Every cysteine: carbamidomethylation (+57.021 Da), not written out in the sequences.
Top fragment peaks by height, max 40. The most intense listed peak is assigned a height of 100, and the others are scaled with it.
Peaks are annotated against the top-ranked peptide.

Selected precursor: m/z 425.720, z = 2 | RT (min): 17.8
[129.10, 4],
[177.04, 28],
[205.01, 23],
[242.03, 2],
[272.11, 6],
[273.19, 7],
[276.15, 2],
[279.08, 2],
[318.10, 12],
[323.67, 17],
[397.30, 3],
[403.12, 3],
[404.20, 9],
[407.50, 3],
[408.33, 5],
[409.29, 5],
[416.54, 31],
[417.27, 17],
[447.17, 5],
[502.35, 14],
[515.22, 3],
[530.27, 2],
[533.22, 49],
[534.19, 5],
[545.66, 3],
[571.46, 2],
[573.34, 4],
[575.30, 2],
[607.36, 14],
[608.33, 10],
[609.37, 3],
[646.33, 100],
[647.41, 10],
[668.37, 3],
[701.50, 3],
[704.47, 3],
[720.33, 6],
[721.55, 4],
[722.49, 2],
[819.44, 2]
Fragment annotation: 276.15 (y2); 404.20 (y3); 533.22 (y4); 646.33 (y5); 323.67 (y5²⁺); 397.30 (y6²⁺); 205.01 (b2); 318.10 (b3); 447.17 (b4); 575.30 (b5); 129.10 (y1-H2O); 515.22 (y4-H2O); 177.04 (a2); 416.54 (precursor-H2O²⁺); 534.19 (y4+i); 647.41 (y5+i)
Proposed peptides:
* GFIEQEK, 99%
PTMs: none
Formula: C38H59N9O13
Monoisotopic mass: 849.4232 Da
Explained intensity: 71%
Backbone bonds with an ion: 5 of 6
From protein: Cell division protein FtsZ (ftsZ, P17865)
Location: 314-320
Organism: Bacillus subtilis
Precursor neutral mass: 849.425 Da
Termini: one end was not made by the enzyme

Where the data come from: The sample was prepared from Bacillus subtilis subsp. subtilis str. 168. It compares small protein enrichment on small-pore solid phase material, alternative proteases to trypsin (Lys-C, Arg-C, chymotrypsin) and a proteogenomic search database, and applies the protocol to cells grown under 14 conditions. Recorded for this sample: strain: 168 trp+; material: cells (intracellular proteins); extract: Arg-C digest; method: LTQ Orbitrap Elite, CID. Proteolytic enzyme: trypsin. For these spectra the fragmentation method was CID. Expect fragment mass errors of up to 0.5 m/z.